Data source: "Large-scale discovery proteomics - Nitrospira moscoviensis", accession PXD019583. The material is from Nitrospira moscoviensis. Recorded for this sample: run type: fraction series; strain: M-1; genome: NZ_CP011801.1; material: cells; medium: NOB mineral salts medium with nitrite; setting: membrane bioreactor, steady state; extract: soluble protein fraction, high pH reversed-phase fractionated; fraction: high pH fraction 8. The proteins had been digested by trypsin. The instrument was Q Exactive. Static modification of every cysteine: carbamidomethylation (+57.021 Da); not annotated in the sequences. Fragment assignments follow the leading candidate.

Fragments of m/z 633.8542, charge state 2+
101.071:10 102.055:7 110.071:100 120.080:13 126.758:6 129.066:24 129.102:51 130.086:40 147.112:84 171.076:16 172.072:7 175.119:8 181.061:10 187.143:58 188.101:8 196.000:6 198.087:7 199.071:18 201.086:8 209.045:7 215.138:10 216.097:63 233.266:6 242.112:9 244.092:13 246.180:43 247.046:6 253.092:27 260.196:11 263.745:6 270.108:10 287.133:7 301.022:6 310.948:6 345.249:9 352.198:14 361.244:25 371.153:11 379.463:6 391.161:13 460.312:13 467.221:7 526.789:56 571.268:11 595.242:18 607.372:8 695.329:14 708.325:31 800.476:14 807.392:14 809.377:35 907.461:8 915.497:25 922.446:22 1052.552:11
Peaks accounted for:
mz,ion
110.071,imm(H)
147.112,y1
216.097,EN-CO internal
187.143,a2
526.789,y9^2+
129.102,y1-H2O
246.180,y2
130.086,y1-NH3
809.377,b7
253.092,HD internal
915.497,y8
922.446,b8
695.329,b6
352.198,b3
800.476,y7
244.092,EN internal
215.138,b2
345.249,y3
102.055,imm(E)
467.221,b4
Sequence: TLHDVENIVVK - 99%
Molecular formula: C56H95N15O18
Precursor error: -3.2 ppm
Explained intensity: 64%
Backbone bonds with an ion: 8 of 10
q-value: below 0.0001
Source protein: Cation efflux system protein CzcA (czcA, A0A0K2GDU9)
Location: 246-256